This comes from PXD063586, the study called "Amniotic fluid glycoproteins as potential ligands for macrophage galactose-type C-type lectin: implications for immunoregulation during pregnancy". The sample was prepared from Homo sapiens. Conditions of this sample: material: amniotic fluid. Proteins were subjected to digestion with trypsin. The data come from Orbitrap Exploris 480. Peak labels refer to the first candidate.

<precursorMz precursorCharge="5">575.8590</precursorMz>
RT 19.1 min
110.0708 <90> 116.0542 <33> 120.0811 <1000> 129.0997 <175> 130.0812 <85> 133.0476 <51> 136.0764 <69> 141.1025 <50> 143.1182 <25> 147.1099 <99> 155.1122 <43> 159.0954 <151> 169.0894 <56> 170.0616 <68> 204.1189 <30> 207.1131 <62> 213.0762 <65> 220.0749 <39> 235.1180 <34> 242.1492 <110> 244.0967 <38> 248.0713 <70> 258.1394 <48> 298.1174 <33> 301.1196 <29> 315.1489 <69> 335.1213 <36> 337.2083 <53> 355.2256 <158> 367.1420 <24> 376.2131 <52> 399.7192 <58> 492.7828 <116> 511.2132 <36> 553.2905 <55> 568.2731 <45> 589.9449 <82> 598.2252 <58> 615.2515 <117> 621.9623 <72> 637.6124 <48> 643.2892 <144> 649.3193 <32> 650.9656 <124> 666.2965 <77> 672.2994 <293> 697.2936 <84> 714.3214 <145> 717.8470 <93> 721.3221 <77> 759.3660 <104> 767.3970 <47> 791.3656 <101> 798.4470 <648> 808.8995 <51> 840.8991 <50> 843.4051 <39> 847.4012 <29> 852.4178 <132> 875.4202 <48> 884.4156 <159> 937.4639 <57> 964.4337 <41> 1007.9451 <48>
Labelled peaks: {"110.0708": "immonium H", "120.0811": "immonium F", "136.0764": "immonium Y", "220.0749": "internal-SC(+57.02)-28", "248.0713": "internal-SC(+57.02)", "298.1174": "b2-17", "315.1489": "b2", "589.9449": "y14^3", "598.2252": "b5-17", "615.2515": "b5", "643.2892": "y15^3", "649.3193": "y10^2", "672.2994": "y16^3", "697.2936": "b6-17", "714.3214": "b6", "717.8470": "y11^2", "721.3221": "y17^3", "759.3660": "y12-64^2", "791.3656": "y12^2", "808.8995": "y13-64^2", "840.8991": "y13^2", "847.4012": "y6", "852.4178": "y14-64^2", "884.4156": "y14^2", "964.4337": "y15^2", "1007.9451": "y16^2"}
Plausible peptides:
  WQEGNVFSC(+57.02)SVM(+15.99)HEALHNH(+57.02)YTQK - 60%
  WQEGNVFSC(+57.02)SVM(+15.99)HEALH(+57.02)NHYTQK - 10%
  anything else - 30%